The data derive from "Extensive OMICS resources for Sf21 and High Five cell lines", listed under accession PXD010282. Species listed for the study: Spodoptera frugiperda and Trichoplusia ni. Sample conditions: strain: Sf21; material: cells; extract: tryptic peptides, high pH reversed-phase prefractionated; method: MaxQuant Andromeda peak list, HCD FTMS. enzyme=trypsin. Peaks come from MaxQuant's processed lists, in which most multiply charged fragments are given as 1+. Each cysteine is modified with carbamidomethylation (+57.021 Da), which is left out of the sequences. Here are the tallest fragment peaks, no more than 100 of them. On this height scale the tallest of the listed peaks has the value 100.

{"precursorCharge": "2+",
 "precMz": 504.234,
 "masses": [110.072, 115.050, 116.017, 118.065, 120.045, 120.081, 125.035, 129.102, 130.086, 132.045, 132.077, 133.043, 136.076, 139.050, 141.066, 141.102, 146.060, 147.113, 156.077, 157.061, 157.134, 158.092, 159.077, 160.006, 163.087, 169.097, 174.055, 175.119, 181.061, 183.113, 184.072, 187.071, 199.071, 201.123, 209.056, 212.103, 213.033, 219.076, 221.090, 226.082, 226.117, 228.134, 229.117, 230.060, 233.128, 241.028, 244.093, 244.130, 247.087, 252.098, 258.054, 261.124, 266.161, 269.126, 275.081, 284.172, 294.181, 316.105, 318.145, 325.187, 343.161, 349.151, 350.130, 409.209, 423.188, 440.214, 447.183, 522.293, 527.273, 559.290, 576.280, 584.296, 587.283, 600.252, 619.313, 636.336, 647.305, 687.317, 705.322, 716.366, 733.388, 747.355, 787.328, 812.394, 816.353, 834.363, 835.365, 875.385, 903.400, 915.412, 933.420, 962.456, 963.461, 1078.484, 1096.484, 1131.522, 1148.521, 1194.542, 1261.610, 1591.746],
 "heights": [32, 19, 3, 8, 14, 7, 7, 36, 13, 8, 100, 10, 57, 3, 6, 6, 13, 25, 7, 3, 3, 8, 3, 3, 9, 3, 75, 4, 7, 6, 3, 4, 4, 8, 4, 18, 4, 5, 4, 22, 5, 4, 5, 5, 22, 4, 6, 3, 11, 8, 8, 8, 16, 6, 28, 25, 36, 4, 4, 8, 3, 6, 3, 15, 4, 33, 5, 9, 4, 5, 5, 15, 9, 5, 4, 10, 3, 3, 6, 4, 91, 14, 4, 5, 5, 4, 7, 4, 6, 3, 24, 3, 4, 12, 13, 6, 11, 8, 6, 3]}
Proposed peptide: NCPNLDFK (prob. 0.99)
Share of listed intensity explained: 31%; Bonds covered: 6 of 7; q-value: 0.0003; Source protein: Pyridoxal phosphate homeostasis protein (LOC118270756, A0A2H1WHM4); Residues: 168-175
Matched peaks: 120.081 = imm. F; 129.102 = y1-H2O; 130.086 = y1-NH3; 133.043 = imm. C(cam); 147.113 = y1; 247.087 = a2; 258.054 = b2-NH3; 275.081 = b2; 294.181 = y2; 325.187 = internal PNL; 343.161 = internal NLD; 409.209 = y3; 440.214 = internal PNLD; 522.293 = y4; 587.283 = internal PNLDF; 619.313 = y5-NH3; 636.336 = y5; 716.366 = y6-NH3; 733.388 = y6